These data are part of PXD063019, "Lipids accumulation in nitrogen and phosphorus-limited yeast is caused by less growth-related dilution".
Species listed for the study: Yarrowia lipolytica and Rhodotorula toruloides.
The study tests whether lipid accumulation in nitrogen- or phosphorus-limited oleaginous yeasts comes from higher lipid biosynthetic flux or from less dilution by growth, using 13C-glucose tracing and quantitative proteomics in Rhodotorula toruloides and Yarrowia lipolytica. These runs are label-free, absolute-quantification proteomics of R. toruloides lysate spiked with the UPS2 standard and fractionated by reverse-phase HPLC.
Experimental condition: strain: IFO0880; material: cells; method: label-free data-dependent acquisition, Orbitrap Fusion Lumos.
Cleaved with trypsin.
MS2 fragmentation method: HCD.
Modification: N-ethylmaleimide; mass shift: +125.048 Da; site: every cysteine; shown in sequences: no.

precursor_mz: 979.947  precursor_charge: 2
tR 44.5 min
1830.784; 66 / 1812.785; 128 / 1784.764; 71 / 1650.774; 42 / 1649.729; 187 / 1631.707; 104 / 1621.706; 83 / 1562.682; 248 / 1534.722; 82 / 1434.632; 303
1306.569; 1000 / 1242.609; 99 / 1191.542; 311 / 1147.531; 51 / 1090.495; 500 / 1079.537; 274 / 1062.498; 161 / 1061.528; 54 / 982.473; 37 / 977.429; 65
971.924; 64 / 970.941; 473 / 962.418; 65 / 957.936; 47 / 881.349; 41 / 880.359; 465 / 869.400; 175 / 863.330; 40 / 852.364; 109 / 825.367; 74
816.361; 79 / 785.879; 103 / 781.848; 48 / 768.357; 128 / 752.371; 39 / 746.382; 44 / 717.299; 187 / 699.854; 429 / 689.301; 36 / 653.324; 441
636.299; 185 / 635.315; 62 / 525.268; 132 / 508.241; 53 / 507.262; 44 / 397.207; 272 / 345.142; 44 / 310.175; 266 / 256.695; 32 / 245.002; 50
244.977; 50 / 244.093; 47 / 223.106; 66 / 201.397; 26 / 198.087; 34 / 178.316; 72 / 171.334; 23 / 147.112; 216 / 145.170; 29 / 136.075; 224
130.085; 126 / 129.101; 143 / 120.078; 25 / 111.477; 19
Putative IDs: {"[Gln->pyro-Glu]-QNYGDRYPLTDQQSYK": 0.99}
PTMs: cyclisation to pyroglutamate on the N-terminus; Monoisotopic mass: 1957.8806 Da; Order taken from the database: Q1-Y3, G4-D5
Peak identities: y1-H2O at 129.10, y1-NH3 at 130.09, imm. Y at 136.08, y1 at 147.11, a2 at 198.09, int. DQ at 244.09, y2 at 310.18, int. TDQ at 345.14, y3 at 397.21, y4-H2O at 507.26, y4-NH3 at 508.24, y4 at 525.27, y5-H2O at 635.32, y5-NH3 at 636.30, y5 at 653.32, a6 at 689.30, y11++ at 699.85, b6 at 717.30, y6 at 768.36, b13++ at 781.85, y13++ at 785.88, b14-H2O++ at 816.36, b14++ at 825.37, y7-NH3 at 852.36, b7-NH3 at 863.33, y7 at 869.40, b7 at 880.36, prec-H2O++ at 970.94, y8 at 982.47, y9-H2O at 1061.53, y9-NH3 at 1062.50, y9 at 1079.54, b9 at 1090.50, b10 at 1191.54, y10 at 1242.61, b11 at 1306.57, b12 at 1434.63, b13 at 1562.68, b14-H2O at 1631.71, b14 at 1649.73, b15 at 1812.79